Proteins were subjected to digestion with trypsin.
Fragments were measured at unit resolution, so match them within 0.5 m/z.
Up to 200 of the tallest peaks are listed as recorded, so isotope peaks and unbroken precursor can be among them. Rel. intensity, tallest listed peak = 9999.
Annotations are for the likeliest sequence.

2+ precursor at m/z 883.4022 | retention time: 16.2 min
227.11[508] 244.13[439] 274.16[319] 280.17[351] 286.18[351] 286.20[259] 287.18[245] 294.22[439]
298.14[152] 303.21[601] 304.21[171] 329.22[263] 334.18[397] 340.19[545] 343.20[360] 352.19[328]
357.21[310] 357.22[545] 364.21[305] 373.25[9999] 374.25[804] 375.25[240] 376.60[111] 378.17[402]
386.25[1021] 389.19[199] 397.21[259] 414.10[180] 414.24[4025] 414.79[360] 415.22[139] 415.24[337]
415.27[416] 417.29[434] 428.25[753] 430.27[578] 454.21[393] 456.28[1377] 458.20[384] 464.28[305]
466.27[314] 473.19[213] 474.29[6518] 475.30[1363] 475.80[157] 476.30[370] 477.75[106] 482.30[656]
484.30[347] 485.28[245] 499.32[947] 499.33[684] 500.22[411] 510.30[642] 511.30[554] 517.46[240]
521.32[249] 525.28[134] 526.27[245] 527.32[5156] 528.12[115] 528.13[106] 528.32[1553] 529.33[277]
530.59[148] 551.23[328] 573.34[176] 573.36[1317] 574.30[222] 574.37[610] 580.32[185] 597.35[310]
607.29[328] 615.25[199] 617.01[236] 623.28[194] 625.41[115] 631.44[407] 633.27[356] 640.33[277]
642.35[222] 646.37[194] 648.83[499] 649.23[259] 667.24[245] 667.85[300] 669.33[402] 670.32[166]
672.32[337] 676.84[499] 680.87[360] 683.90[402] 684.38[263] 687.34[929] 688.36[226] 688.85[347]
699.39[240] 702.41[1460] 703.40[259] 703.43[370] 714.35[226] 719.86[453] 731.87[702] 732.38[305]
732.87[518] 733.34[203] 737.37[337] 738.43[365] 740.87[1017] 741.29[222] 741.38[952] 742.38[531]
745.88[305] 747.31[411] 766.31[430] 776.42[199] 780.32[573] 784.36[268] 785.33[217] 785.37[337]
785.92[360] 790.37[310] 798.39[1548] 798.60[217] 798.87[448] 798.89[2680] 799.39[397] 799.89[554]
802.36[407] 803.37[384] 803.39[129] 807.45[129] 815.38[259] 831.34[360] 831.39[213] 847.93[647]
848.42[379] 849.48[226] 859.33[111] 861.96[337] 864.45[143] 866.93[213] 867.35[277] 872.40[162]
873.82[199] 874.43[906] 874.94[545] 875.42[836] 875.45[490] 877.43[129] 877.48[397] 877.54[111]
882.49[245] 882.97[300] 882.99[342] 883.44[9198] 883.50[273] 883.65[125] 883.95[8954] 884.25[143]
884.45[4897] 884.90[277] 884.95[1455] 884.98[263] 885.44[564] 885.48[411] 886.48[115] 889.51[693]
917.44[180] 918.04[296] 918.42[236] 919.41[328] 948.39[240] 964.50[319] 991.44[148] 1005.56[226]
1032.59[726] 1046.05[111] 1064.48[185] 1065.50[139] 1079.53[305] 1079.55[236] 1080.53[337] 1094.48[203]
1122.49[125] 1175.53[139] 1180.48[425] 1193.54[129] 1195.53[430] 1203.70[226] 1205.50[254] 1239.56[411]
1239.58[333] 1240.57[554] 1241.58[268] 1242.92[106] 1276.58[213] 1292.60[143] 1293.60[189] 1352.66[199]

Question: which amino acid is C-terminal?
Lysine (K)

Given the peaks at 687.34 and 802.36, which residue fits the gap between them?
Observed 115.02, residue mass 115.03, matched to aspartate (D).

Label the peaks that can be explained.
y3 (373.25), y4 (474.29), y5 (573.36), y6 (702.41), y8 (964.50), y9 (1079.53), y10 (1239.56), y12++ (740.87), y13++ (798.39), b3 (286.18), b4 (414.24), b5 (527.32), b6 (687.34), b7 (802.36), y4-H2O (456.28), y6-H2O (684.38), b4-NH3 (397.21), b5-NH3 (510.30), b6-H2O (669.33), b7-H2O (784.36), b7-NH3 (785.37), a4 (386.25), a5 (499.32), prec-H2O++ (874.43), y3 13C (374.25), y4 13C (475.30), y5 13C (574.30), b6 13C (688.36), y6 13C (703.40)

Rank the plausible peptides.
AVDQIC(cam)DDFEVTPEK
Estimated probability: 0.99

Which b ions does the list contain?
b3, b4, b5, b6 and b7.

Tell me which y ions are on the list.
y3, y4, y5, y6, y8, y9, y10, y12 and y13.

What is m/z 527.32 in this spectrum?
Identity of m/z 527.32: b5 - the first 5 residues (AVDQI), charge 1+.